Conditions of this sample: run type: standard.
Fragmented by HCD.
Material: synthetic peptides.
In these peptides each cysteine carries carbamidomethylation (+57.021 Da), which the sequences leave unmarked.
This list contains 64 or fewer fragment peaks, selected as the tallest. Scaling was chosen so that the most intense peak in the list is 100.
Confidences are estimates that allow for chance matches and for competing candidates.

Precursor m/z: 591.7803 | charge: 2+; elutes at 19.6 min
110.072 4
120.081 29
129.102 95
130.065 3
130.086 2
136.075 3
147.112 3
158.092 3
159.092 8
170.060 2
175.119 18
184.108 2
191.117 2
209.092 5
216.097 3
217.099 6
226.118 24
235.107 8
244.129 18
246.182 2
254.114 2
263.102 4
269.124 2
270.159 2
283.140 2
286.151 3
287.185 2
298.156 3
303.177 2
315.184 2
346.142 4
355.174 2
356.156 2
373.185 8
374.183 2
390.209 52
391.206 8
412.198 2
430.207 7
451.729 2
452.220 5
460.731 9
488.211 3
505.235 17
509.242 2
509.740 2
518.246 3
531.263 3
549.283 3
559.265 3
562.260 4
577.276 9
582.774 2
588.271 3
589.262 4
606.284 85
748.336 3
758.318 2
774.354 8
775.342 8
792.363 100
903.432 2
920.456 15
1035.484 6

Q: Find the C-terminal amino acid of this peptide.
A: That is arginine (R).

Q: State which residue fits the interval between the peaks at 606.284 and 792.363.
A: Measured gap 186.079 versus residue mass 186.079: a match to tryptophan (W).

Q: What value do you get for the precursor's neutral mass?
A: By the relation M = (m/z − 1.00728) × 2, M is 1181.546 Da.

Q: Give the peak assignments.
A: 175.119 y1, 303.177 y2, 390.209 y3, 505.235 y4, 606.284 y5, 792.363 y6, 920.456 y7, 460.731 y7²⁺, 1035.484 y8, 518.246 y8²⁺, 263.102 b2, 577.276 b4, 158.092 y1-NH3, 286.151 y2-NH3, 488.211 y4-NH3, 588.271 y5-H2O, 589.262 y5-NH3, 774.354 y6-H2O, 903.432 y7-NH3, 451.729 y7-H2O²⁺, 452.220 y7-NH3²⁺, 509.242 y8-H2O²⁺, 373.185 b3-H2O, 559.265 b4-H2O, 775.342 b6-H2O, 235.107 a2, 549.283 a4, 582.774 p-H2O²⁺, 216.097 int(SQ), 244.129 int(DK), 430.207 int(DKW), 120.081 Imm-F, 159.092 Imm-W, 509.740 y8-H2O²⁺ M+1

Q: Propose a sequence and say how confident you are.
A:
* FDKWTDSQR | 99%

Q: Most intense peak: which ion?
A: The identity of the m/z 792.363 peak is y6: the last 6 residues (WTDSQR), charge 1+.

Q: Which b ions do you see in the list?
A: b2 and b4.

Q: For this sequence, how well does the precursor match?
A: Error in ppm: -0.4 (calculated m/z 591.7805).